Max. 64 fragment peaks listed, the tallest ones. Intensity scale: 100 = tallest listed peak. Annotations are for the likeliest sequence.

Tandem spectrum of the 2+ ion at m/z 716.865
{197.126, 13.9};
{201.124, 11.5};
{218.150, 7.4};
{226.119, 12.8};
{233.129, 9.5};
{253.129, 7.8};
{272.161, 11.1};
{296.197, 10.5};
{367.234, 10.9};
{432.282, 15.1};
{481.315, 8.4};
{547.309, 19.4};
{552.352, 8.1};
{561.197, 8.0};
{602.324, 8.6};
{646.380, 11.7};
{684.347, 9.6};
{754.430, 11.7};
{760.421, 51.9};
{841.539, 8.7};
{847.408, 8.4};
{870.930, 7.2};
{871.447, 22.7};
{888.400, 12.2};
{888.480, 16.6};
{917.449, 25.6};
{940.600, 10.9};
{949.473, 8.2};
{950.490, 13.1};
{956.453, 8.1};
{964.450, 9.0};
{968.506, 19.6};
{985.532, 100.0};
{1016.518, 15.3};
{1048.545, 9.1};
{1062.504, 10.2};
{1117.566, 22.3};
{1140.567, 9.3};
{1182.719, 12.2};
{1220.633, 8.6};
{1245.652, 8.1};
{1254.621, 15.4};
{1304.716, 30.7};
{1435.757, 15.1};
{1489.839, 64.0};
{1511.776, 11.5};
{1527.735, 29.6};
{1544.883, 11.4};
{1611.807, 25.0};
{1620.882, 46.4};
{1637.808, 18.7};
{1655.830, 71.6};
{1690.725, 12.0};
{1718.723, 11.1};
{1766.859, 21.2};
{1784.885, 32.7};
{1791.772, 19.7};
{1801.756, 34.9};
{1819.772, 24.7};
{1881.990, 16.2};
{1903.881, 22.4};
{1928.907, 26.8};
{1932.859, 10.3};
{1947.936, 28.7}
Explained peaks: 201.124 -> b2, 272.161 -> b3, 1062.504 -> y9, 684.347 -> y6, 847.408 -> y7, 253.129 -> y2
Peptide: SIAVNTYGLNFPH (confidence 80%)

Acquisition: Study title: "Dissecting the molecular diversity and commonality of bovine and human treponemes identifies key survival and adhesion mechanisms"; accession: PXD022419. Proteolysis was carried out with trypsin. The instrument was Q Exactive.